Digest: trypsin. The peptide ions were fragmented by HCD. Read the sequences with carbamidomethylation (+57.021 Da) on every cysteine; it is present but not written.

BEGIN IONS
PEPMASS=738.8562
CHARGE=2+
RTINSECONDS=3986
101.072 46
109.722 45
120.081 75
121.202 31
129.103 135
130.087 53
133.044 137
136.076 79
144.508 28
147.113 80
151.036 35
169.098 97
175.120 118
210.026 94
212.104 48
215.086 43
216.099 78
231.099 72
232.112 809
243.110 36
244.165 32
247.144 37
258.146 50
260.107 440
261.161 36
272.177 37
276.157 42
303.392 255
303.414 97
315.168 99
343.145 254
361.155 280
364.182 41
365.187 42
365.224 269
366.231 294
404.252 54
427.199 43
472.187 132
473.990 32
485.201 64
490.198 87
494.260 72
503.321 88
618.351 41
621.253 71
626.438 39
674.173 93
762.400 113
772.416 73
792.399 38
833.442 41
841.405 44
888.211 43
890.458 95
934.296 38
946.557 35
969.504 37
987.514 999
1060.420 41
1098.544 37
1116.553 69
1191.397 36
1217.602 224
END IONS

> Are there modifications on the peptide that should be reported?
No.

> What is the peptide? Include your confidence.
CVTEPGAGSDVSGIK
Posterior probability: 99%

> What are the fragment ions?
- 129.103: y1-H2O
- 130.087: y1-NH3
- 133.044: a1
- 147.113: y1
- 216.099: internal AGS
- 231.099: internal TE
- 232.112: a2
- 258.146: internal SGI
- 260.107: b2
- 343.145: b3-H2O
- 361.155: b3
- 404.252: y4
- 472.187: b4-H2O
- 485.201: internal PGAGSD
- 490.198: b4
- 494.260: y11++
- 503.321: y5
- 618.351: y6
- 762.400: y8
- 833.442: y9
- 890.458: y10
- 969.504: y11-H2O
- 987.514: y11
- 1098.544: y12-H2O
- 1116.553: y12
- 1217.602: y13

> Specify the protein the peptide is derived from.
Medium-chain specific acyl-CoA dehydrogenase, mitochondrial (Mcad, Q9VSA3), residues 155 to 169.

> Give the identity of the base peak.
m/z 987.514: y11, the last 11 residues (PGAGSDVSGIK), charge 1+.